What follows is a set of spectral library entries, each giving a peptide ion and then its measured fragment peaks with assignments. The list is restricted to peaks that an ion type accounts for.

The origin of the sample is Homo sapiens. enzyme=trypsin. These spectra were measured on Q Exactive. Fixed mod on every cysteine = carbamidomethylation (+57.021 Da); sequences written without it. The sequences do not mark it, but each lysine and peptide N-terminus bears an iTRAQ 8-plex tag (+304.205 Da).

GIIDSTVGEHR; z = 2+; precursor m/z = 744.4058
110.072 | 100% (immonium H); 158.093 | 13% (y1-NH3); 175.119 | 100% (y1); 294.167 | 9% (y2-H2O); 295.151 | 11% (y2-NH3); 312.178 | 69% (y2); 362.230 | 85% (b1); 447.320 | 28% (a2)
475.315 | 43% (b2); 481.216 | 7% (y4-NH3); 498.242 | 7% (y4); 588.400 | 14% (b3); 703.425 | 27% (b4); 767.375 | 8% (y7-H2O); 768.369 | 7% (y7-NH3); 785.390 | 64% (y7)
900.418 | 17% (y8); 1013.504 | 23% (y9); 1126.586 | 10% (y10); 1176.644 | 8% (b9)
ID confidence: 99%

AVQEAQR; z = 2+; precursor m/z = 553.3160
101.071 | 29% (immonium Q); 112.087 | 16% (immonium R-NH3); 158.092 | 22% (y1-NH3); 175.119 | 100% (y1); 286.151 | 26% (y2-NH3); 311.135 | 11% (internal QEA-H2O); 329.146 | 17% (internal QEA); 348.252 | 14% (a1)
357.186 | 16% (y3-NH3); 374.214 | 59% (y3); 376.247 | 100% (b1); 428.215 | 14% (internal VQEA); 475.316 | 42% (b2); 503.257 | 18% (y4); 603.373 | 31% (b3); 614.292 | 18% (y5-NH3)
631.314 | 37% (y5); 730.385 | 54% (y6); 732.419 | 31% (b4)
ID confidence: 99%

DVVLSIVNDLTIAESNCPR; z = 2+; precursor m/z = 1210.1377
175.120 | 6% (y1); 255.144 | 5% (y2-NH3); 272.172 | 8% (y2); 305.209 | 5% (whole tag); 420.236 | 100% (b1); 491.311 | 12% (a2); 519.304 | 52% (b2); 590.376 | 10% (a3)
618.373 | 43% (b3); 633.276 | 11% (y5); 731.457 | 19% (b4); 800.478 | 14% (b5-H2O); 818.489 | 12% (b5); 833.358 | 8% (y7); 913.556 | 10% (b6-H2O); 931.564 | 4% (b6)
946.437 | 5% (y8); 1030.638 | 2% (b7); 1047.483 | 5% (y9); 1160.570 | 16% (y10); 1389.640 | 8% (y12); 1471.703 | 2% (y13-NH3); 1488.707 | 7% (y13); 1489.719 | 8% (y13 isotope)
1688.813 | 9% (y15); 1900.945 | 5% (y17); 2000.019 | 4% (y18)
ID confidence: 99%

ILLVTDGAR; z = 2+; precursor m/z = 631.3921
158.092 | 31% (y1-NH3); 175.119 | 99% (y1); 303.177 | 100% (y3); 390.298 | 13% (a1); 418.206 | 27% (y4); 418.293 | 75% (b1); 531.378 | 23% (b2); 644.457 | 13% (b3)
731.401 | 23% (y7); 844.494 | 25% (y8)
ID confidence: 98%